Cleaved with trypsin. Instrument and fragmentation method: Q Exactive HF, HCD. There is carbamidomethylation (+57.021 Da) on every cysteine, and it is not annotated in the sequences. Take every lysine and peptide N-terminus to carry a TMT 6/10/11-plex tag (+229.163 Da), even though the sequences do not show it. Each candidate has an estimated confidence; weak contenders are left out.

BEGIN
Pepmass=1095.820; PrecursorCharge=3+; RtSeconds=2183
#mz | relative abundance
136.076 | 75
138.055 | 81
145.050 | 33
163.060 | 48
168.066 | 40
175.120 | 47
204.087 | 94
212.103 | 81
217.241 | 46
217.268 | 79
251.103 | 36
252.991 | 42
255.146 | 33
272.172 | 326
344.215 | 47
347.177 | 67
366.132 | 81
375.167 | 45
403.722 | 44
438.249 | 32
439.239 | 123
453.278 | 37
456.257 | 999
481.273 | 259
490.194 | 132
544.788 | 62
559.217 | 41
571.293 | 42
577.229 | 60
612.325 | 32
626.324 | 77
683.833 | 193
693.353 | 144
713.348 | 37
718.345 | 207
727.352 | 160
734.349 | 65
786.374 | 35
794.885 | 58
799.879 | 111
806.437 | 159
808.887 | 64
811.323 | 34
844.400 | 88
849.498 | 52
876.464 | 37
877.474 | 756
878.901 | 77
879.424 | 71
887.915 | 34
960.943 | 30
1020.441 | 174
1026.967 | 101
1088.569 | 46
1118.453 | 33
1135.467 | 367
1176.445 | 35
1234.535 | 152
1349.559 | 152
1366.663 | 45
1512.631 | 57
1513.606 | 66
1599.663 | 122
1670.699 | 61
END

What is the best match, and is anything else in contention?
NHPDLAPNYDSYASYDVNGNDYDPSPR
Match confidence: 0.90

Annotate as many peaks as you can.
imm. Y	136.076
y1	175.120
int. PN	212.103
int. SY	251.103
y2-NH3	255.146
y2	272.172
b1	344.215
b4^2	347.177
int. YDS	366.132
int. PNY	375.167
b5^2	403.722
y4-H2O	438.249
b6^2	439.239
a2	453.278
y4	456.257
b2	481.273
int. PNYD	490.194
b8^2	544.788
int. PNYDS	577.229
b9^2	626.324
b10^2	683.833
b4	693.353
b11-H2O^2	718.345
b11^2	727.352
y6	734.349
b12-H2O^2	799.879
b5	806.437
b12^2	808.887
b13^2	844.400
b6	877.474
b14^2	887.915
b15-NH3^2	960.943
y9	1020.441
b16^2	1026.967
b8	1088.569
b10	1366.663

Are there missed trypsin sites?
No, none.

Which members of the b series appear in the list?
b1, b2, b4, b5, b6, b8, b9, b10, b11, b12, b13, b14 and b16.